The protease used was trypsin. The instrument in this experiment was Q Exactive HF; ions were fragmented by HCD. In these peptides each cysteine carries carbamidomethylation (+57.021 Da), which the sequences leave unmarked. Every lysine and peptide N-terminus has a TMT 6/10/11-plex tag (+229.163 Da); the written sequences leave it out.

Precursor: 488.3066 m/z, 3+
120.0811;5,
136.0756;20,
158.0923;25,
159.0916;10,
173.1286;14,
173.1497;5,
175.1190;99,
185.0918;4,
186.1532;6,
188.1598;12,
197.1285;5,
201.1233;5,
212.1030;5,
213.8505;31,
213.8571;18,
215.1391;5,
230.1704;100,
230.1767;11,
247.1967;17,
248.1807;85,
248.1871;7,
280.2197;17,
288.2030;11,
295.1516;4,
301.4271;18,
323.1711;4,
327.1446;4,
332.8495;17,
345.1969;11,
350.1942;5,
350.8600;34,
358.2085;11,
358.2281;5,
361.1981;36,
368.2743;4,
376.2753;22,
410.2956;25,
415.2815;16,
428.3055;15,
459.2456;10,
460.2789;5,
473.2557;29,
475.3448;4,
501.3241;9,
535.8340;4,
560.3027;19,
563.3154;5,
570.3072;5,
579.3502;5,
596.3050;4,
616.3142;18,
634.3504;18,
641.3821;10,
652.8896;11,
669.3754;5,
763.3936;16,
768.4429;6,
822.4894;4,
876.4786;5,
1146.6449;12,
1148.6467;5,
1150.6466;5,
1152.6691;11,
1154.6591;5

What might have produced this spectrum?
1. KIEATSSLR | secure, 99%

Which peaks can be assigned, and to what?
mz,ion
175.12,y1
288.20,y2
563.32,y5
634.35,y6
763.39,y7
876.48,y8
415.28,b3^2+
501.32,b5^2+
158.09,y1-NH3
358.21,y3-NH3
535.83,b6-H2O^2+
579.35,b7-H2O^2+
230.17,intact tag